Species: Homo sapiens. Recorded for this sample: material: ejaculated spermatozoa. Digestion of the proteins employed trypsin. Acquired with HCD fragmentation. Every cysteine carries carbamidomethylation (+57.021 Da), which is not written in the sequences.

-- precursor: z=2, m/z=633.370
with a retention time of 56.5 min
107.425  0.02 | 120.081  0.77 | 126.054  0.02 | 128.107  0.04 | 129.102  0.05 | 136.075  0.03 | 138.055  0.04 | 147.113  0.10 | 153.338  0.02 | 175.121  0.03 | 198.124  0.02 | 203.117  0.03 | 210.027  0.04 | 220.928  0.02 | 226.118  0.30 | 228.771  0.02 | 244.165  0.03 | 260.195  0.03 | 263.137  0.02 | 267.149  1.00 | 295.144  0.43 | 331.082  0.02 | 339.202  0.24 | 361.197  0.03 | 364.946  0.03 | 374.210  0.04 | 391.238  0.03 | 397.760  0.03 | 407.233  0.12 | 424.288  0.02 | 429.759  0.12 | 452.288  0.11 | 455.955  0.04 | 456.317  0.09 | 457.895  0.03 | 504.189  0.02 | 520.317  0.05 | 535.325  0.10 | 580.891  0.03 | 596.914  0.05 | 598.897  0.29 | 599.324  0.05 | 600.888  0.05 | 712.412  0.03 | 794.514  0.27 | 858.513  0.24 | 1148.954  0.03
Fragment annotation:
* 147.113 = y1 +K
* 260.195 = y2 +I
* 407.233 = y3 +M[Oxidation]
* 520.317 = y4 +I
* 858.513 = y7 +PQL
* 429.759 = y7^2+
* 295.144 = b2 +FF
* 129.102 = y1-H2O
* 456.317 = y4-CH4SO
* 794.514 = y7-CH4SO
* 397.760 = y7-CH4SO^2+
* 267.149 = a2
* 198.124 = PQ-CO internal
* 226.118 = PQ internal
* 339.202 = IPQ internal
* 374.210 = LIM[Oxidation] internal
* 452.288 = IPQL internal
* 599.324 = PQLIM[Oxidation] internal
* 712.412 = PQLIM[Oxidation]I internal
* 120.081 = F immonium
Peptide: FFIPQLIM[Oxidation]IK
How sure: 0.99
Other contenders: none
Mods: oxidation on M8
Calculated monoisotopic mass: 1264.7254 Da
Cleavages seen: 6 of 9
From protein: Dynein axonemal heavy chain 3 (DNAH3, Q8TD57)
Protein positions: 482-491
Precursor neutral mass: 1264.725 Da
Order not fixed by the main ion series: P4-L6